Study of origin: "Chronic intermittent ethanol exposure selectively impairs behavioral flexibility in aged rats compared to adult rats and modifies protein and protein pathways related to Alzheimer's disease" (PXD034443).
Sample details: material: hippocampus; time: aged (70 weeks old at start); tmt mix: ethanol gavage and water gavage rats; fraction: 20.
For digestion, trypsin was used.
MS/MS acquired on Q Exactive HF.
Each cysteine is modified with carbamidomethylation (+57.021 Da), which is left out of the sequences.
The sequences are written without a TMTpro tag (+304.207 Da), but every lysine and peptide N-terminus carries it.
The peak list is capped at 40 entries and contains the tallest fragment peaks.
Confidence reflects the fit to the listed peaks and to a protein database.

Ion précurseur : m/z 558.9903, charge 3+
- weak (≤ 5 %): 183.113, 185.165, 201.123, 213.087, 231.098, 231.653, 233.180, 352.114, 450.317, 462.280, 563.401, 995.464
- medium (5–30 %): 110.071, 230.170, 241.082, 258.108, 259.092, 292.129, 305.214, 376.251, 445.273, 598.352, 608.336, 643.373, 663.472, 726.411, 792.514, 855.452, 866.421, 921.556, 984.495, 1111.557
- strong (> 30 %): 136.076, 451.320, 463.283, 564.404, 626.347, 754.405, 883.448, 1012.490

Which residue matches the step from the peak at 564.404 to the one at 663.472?
The gap is 99.068, which matches valine (V), residue mass 99.068.

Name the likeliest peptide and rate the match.
#1 ASYQEEVIK (0.99)

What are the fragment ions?
- immonium Y, 136.08
- int EE-CO, 231.10
- int EE-H2O, 241.08
- int QE, 258.11
- int EE, 259.09
- int YQ, 292.13
- tag ion, 305.21
- b1+, 376.25
- b2-H2O+, 445.27
- y1+, 451.32
- b2+, 463.28
- y2+, 564.40
- a3+, 598.35
- b3-H2O+, 608.34
- b3+, 626.35
- y3+, 663.47
- a4+, 726.41
- b4+, 754.41
- y4+, 792.51
- a5+, 855.45
- b5-NH3+, 866.42
- b5+, 883.45
- y5+, 921.56
- a6+, 984.50
- b6-NH3+, 995.46
- b6+, 1012.49
- b7+, 1111.56

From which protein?
Adenylate cyclase type 9 (Adcy9, M0R5U4), residues 784 to 792.

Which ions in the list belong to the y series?
y1, y2, y3, y4 and y5.

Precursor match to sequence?
theoretical_mz=558.9901; error=+0.3 ppm.

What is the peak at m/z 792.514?
The identity of the m/z 792.514 peak is y4+: the last 4 residues (EVIK), charge 1+.